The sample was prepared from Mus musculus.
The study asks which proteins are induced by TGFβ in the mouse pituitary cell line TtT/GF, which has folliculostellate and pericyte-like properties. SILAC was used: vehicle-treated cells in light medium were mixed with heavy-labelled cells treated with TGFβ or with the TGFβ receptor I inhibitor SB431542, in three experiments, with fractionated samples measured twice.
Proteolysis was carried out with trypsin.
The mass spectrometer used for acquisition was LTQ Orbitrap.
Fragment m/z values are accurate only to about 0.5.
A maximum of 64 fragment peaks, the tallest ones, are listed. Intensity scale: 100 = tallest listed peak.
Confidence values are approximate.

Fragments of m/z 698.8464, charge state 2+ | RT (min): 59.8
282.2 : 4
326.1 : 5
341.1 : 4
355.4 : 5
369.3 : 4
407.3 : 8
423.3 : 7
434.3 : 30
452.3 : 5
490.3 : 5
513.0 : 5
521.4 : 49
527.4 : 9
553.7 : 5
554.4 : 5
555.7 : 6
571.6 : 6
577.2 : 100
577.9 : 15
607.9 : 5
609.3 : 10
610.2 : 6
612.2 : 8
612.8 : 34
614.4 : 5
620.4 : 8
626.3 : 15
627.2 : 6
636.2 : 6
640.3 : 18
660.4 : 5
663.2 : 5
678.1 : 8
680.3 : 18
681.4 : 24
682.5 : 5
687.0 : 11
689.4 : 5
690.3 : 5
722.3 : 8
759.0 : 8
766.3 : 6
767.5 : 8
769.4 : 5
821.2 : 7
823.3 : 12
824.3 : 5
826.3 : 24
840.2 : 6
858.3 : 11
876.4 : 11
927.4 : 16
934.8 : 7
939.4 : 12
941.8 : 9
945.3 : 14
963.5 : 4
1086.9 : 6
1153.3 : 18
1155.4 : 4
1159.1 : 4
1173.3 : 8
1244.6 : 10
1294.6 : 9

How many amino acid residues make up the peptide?
A total of 13 residues.

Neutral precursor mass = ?
1395.678 Da [(m/z − 1.00728) × 2].

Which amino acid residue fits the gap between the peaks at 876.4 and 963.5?
Here the gap is 87.1, a match for serine (S) with its residue mass of 87.0.

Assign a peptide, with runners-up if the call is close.
GDAPEC[Carbamidomethyl]FVSPLAK[Label:13C(6)]
ID confidence: almost certain, 99%

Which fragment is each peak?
{"b4+": 341.1, "y4+": 434.3, "b5-H2O+": 452.3, "y5+": 521.4, "y10++": 577.2, "b6-H2O+": 612.2, "y11++": 612.8, "y6+": 620.4, "y7+": 767.5, "b8-H2O+": 858.3, "b8+": 876.4, "y8+": 927.4, "b9-H2O+": 945.3, "b9+": 963.5, "b11-H2O+": 1155.4, "b12+": 1244.6}

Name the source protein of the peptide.
Monofunctional C1-tetrahydrofolate synthase, mitochondrial (Mthfd1l, Q3V3R1), residues 192 to 204.

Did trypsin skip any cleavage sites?
Missed sites: 0.

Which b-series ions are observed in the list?
b4, b8, b9 and b12.

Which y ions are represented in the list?
y4, y5, y6, y7, y8, y10 and y11.